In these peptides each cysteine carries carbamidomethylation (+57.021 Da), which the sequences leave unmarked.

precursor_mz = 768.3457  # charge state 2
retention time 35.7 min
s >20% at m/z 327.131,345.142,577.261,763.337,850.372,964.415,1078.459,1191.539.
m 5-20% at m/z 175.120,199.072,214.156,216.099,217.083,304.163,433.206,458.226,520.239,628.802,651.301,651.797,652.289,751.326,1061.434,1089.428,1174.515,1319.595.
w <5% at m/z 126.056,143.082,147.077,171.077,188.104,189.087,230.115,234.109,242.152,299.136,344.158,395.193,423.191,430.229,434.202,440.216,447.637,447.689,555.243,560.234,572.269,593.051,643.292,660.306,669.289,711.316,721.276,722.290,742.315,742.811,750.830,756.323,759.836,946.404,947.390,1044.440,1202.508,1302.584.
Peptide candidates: {"N[Deamidated]TQINNSWGSEER": "99%"}
Modified residues: deamidation on N1; Molecular formula: C62H94N20O26; Mass error: +7.8 ppm; Matched intensity: 86%
Labelled peaks:
  1078.459 y9
  577.261 y5
  345.142 b3
  763.337 y6
  327.131 b3-H2O
  1191.539 y10
  964.415 y8
  850.372 y7
  651.797 y11-NH3++
  304.163 y2
  199.072 b2-H2O
  458.226 b4
  1061.434 y9-NH3
  651.301 y11-H2O++
  175.120 y1
  214.156 internal QI-CO
  520.239 y4
  1174.515 y10-NH3
  217.083 b2
  433.206 y3
  1319.595 y11
  947.390 y8-NH3
  440.216 b4-H2O
  189.087 a2
  756.323 b7-NH3
  1302.584 y11-NH3
  555.243 b5-NH3
  230.115 internal TQ
  430.229 a4
  572.269 b5
  759.836 parent-NH3++
  660.306 y11++
  242.152 internal QI
  669.289 b6-NH3
  946.404 y8-H2O
  560.234 y5-NH3

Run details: The sample was sourced from Homo sapiens. The digesting enzyme was trypsin. Method used for fragmentation: HCD.